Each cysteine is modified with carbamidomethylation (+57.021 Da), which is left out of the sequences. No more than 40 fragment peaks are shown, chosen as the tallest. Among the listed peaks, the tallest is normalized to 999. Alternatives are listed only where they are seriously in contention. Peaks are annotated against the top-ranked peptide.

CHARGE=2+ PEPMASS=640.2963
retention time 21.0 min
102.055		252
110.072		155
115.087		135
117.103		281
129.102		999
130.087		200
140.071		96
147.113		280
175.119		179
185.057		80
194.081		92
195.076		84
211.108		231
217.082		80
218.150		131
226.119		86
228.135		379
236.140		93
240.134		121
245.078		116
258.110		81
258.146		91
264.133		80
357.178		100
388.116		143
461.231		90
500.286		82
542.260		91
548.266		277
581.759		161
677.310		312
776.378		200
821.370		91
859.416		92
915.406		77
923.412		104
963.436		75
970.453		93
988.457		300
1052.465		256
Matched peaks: 147.113 y1 | 218.150 y2 | 461.231 y4 | 548.266 y5 | 677.310 y6 | 776.378 y7 | 923.412 y8 | 1052.465 y9 | 228.135 b2 | 357.178 b3 | 129.102 y1-H2O | 130.087 y1-NH3 | 859.416 y8-CH4SO | 988.457 y9-CH4SO | 581.759 y10-H2O 2+ | 211.108 b2-NH3 | 217.082 internal ES | 258.110 internal QE | 102.055 imm(E)
Ranked matches: {"VQEM[Oxidation]VESNEAK": "99%"}
Backbone bonds with an ion: 8 of 10
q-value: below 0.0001
From protein: GTPase-activating protein and VPS9 domain-containing protein 1 (GAPVD1, Q14C86)
Protein positions: 247-257
Neutral mass: 1278.578 Da
Stretches of unproven order: V1-Q2, N8-E9

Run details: The sample originates from Homo sapiens. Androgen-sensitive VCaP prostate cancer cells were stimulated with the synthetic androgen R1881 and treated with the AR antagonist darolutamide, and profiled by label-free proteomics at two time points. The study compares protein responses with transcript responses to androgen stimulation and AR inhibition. Sample conditions: strain: VCaP; material: prostate cancer cell line. Protease used: trypsin. Instrument used: Q Exactive Plus. Fragmentation used: HCD.